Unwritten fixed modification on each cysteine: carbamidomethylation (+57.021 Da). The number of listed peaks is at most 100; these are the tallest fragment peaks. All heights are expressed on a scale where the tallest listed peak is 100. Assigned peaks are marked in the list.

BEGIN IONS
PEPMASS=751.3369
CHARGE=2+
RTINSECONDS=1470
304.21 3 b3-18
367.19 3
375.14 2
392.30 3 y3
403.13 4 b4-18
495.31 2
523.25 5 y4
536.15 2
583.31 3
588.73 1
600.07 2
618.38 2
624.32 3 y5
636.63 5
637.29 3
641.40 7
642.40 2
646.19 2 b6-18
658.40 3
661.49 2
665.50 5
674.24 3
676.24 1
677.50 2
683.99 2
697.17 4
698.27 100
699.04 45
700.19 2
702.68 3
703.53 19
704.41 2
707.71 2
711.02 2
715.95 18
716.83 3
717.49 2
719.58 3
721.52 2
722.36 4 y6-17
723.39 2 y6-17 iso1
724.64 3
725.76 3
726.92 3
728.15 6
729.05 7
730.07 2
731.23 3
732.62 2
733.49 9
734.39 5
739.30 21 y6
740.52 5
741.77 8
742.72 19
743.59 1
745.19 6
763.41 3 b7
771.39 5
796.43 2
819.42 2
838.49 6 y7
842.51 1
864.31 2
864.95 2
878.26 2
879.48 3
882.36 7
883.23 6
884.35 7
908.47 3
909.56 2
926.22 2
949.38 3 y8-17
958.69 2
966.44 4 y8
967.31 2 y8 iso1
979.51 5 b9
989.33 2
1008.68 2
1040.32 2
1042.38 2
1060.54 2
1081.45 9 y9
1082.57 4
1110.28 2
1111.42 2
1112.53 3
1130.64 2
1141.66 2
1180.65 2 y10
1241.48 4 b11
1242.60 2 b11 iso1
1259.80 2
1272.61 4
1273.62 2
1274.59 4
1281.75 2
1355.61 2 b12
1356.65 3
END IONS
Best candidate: GYTVDQVN(+0.98)TMMNK (almost certain)
Modified residues: deamidation on N8
Elemental formula: C62H100N16O23S2
Error: +0.3 ppm
Intensity explained: 17%
Cleavages seen: 10 of 12
Organism: Eubacterium limosum
Neutral mass: 1500.659 Da
Order not fixed by the main ion series: G1-T3

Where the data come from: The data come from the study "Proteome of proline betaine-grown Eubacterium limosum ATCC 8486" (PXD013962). organism=Eubacterium limosum. Digestion of the proteins employed trypsin. Acquisition instrument: Orbitrap Fusion. Fragments were measured at unit resolution, so match them within 0.5 m/z.